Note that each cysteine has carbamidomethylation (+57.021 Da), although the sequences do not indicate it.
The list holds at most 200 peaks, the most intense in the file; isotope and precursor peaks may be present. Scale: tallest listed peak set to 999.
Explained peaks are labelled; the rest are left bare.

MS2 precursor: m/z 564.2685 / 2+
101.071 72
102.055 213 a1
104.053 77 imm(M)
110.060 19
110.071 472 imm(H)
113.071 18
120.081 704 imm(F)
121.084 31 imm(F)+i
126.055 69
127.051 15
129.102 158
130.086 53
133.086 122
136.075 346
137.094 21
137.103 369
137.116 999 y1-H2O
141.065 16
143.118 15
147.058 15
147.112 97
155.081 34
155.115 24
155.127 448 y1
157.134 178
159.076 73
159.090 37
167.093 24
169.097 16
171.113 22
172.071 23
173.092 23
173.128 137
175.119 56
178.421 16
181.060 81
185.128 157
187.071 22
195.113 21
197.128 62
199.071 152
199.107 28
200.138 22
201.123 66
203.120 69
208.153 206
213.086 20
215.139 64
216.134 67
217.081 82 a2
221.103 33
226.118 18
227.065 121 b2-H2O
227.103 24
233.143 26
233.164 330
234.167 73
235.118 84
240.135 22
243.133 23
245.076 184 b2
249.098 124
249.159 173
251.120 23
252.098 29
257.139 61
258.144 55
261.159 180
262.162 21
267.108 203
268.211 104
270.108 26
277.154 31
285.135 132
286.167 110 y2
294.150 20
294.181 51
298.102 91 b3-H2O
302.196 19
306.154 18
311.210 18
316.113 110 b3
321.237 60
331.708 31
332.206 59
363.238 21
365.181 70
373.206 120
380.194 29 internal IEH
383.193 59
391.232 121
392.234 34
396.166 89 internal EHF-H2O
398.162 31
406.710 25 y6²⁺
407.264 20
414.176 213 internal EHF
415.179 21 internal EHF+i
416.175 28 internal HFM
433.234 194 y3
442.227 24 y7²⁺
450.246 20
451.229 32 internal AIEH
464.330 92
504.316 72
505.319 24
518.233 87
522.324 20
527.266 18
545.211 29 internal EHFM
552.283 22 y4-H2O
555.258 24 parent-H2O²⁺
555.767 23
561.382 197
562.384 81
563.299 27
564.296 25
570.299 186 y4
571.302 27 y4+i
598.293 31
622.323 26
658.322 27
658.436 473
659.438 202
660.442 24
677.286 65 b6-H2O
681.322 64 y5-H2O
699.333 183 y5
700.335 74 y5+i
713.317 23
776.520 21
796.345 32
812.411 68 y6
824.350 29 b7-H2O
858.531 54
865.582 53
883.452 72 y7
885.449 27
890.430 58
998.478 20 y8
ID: EDAIEHFMK(+8) [very strong, 99%]
Mods: a heavy SILAC label on K9
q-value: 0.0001
From protein: Poly [ADP-ribose] polymerase 1 (PARP1, P09874)
Protein positions: 608-616
Neutral mass: 1126.522 Da

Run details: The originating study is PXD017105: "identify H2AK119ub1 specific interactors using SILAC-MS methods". The sample under study is from Homo sapiens. Conditions of this sample: strain: HEK293T; material: nuclear extract pull-down; extract: mononucleosome pull-down, in-gel digest; bait: H2AK119ub1 mononucleosome and unmodified H2A mononucleosome mixed. The proteins had been digested by trypsin. Fragment spectra were generated by HCD and measured on Q Exactive.